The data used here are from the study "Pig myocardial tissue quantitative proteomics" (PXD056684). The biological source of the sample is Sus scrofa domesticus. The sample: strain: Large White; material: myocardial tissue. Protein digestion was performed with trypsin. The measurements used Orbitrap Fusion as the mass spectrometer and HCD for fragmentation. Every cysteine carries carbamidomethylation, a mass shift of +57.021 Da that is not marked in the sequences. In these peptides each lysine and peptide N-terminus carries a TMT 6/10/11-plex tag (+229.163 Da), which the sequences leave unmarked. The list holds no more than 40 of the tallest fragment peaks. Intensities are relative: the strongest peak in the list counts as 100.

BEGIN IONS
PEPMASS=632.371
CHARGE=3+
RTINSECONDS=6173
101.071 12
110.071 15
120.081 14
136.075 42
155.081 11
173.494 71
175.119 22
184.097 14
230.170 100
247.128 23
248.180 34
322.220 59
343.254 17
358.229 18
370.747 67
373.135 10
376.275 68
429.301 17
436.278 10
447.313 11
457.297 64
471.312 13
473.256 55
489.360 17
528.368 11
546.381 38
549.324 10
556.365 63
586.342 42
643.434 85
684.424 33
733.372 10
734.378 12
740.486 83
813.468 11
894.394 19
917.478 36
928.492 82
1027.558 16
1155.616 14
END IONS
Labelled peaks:
  101.071 imm. Q
  155.081 internal PG
  230.170 tag ion
  322.220 y4++
  358.229 b2+
  370.747 y5++
  373.135 internal QED
  376.275 y1+
  429.301 a3+
  457.297 b3+
  489.360 y2+
  528.368 y3-H2O+
  546.381 y3+
  556.365 b4+
  643.434 y4+
  684.424 b5+
  740.486 y5+
  813.468 b6+
  928.492 b7+
  1027.558 b8+
  1155.616 b9+
Putative peptide: AGVVQEDVQPPGLK
Confidence: 99%
Modifications: only the fixed ones | From protein: Small integral membrane protein 20 (SMIM20, A0A4X1V8N2) | Location: 74-87